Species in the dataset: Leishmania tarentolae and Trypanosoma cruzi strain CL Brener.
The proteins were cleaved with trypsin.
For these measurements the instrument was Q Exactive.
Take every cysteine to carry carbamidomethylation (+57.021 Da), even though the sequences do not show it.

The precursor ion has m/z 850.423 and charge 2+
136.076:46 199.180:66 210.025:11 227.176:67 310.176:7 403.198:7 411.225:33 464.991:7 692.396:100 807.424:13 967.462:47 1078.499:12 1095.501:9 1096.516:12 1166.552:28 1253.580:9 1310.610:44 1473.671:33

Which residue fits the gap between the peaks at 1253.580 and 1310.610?
Here the gap is 57.030, a match for glycine (G) with its residue mass of 57.021.

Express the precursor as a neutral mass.
Evaluating 2 × (m/z − 1.00728) gives 1698.831 Da.

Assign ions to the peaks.
y2+ +YK 310.176; y3+ +T 411.225; y6+ +PAL 692.396; y7+ +D 807.424; y8+ +C 967.462; y9+ +Q 1095.501; y10+ +A 1166.552; y11+ +S 1253.580; y12+ +G 1310.610; y13+ +Y 1473.671; b2+ +IL 227.176; y9-NH3+ 1078.499; a2+ 199.180; imm. Y 136.076

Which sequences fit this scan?
1. ILYGSAQCDPALTYK [99%]

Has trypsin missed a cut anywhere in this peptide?
None.

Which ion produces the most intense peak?
m/z 692.396 represents y6+, namely the last 6 residues (PALTYK), charge 1+.

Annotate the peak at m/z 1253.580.
The m/z 1253.580 peak is y11+, meaning the last 11 residues (SAQCDPALTYK), charge 1+.